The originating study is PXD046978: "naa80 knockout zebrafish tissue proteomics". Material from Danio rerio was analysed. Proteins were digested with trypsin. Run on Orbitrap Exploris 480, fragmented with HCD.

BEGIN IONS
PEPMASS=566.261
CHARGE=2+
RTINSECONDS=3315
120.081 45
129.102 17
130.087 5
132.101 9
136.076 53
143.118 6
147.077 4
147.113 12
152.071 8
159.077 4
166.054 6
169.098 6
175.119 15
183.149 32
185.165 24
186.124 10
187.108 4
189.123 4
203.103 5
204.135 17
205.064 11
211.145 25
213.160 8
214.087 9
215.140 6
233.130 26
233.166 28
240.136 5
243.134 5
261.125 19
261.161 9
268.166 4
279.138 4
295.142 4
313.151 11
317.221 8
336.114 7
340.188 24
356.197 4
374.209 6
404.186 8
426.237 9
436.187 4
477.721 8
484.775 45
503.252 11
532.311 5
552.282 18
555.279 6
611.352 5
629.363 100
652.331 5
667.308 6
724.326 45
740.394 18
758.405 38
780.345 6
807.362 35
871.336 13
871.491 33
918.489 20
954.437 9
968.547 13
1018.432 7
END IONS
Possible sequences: {"LFM(+15.99)GDYVDR": "probable"}
Modified residues: oxidation on M3 | Formula: C50H74N12O16S | Termini: one end was not made by the enzyme
Labelled peaks:
- 120.081: immonium F
- 136.076: immonium Y
- 175.119: y1
- 233.166: a2
- 261.161: b2
- 404.186: y7-CH4SO^2+
- 436.187: y7^2+
- 552.282: y4
- 667.308: y5
- 724.326: y6
- 807.362: y7-CH4SO
- 954.437: y8-CH4SO
- 1018.432: y8